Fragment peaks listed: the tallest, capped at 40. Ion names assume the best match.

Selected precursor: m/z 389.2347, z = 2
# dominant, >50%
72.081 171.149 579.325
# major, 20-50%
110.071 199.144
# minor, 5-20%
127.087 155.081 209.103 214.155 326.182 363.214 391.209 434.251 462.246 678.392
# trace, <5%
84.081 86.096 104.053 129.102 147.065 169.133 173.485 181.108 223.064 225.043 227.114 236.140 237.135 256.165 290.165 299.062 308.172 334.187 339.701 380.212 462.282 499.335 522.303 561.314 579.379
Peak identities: 326.182 = y3, 522.303 = y5, 579.325 = y6, 290.165 = y6 2+, 678.392 = y7, 339.701 = y7 2+, 199.144 = b2, 256.165 = b3, 308.172 = y3-H2O, 171.149 = a2, 127.087 = int. GP-CO, 155.081 = int. GP, 181.108 = int. HA-CO, 209.103 = int. HA, 237.135 = int. VH, 334.187 = int. PVH, 391.209 = int. GPVH, 72.081 = immonium V, 110.071 = immonium H
Interpretation: VVGPVHAV, probability 0.95
Molecular formula: C36H60N10O9; Intensity explained: 85%; Bond coverage: 4 of 7; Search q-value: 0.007; Protein: Inactive histone-lysine N-methyltransferase 2E (KMT2E, Q8IZD2)

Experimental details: The biological source of the sample is Homo sapiens. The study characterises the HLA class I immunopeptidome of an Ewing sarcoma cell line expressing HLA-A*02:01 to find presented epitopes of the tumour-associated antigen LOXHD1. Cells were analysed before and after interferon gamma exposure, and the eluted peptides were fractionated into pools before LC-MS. Sample conditions: run type: fraction series; strain: SK-N-MC expressing HLA-A*02:01; material: cells; health: Ewing sarcoma; treatment: interferon gamma; dose: 100 IU/mL; time: 24 h; extract: HLA class I peptides (bb7.2 immunoprecipitation); fraction: 3. Sample preparation did not include digestion with a protease. Setup: Orbitrap Fusion, HCD.